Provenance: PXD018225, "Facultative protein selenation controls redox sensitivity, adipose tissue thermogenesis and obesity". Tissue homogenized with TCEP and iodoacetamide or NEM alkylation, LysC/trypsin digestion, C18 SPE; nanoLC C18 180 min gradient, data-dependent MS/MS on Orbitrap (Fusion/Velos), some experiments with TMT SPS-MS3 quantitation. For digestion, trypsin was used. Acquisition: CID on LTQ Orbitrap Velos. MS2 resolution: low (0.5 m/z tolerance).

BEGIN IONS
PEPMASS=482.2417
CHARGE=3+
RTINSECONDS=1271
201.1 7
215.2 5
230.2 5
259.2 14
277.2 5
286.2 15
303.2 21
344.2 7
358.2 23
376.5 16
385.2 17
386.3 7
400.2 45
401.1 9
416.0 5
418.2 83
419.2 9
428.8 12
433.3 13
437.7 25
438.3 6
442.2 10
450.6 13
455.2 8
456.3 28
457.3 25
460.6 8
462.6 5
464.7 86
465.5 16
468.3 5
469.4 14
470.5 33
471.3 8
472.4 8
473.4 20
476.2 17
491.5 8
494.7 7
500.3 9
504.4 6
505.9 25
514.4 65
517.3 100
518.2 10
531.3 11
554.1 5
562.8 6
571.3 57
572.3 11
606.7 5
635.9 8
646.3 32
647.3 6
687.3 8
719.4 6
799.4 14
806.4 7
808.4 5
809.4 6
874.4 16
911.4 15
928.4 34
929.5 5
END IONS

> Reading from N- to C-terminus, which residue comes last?
Arginine [R].

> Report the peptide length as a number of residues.
Number of residues: 9.

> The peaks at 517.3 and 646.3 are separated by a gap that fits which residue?
Gap of 129.0 observed, consistent with residue mass 129.0 for glutamate (E).

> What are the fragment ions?
  303.2 y2
  418.2 y3
  517.3 y4
  259.2 y4^2
  646.3 y5
  874.4 y6
  437.7 y6^2
  494.7 y7^2
  358.2 b1
  571.3 b3
  799.4 b4
  400.2 b4^2
  928.4 b5
  464.7 b5^2
  514.4 b6^2
  635.9 b8^2
  500.3 y4-NH3
  428.8 y6-H2O^2
  562.8 b7-H2O^2
  286.2 y2-NH3 or b3^2
  476.2 parent-H2O^3
  419.2 y3 13C
  518.2 y4 13C
  572.3 b3 13C
  647.3 y5 13C
  929.5 b5 13C

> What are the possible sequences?
(tmt)-QVNC(nem)EVDQR, firm

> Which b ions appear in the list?
b1, b3, b4, b5, b6 and b8.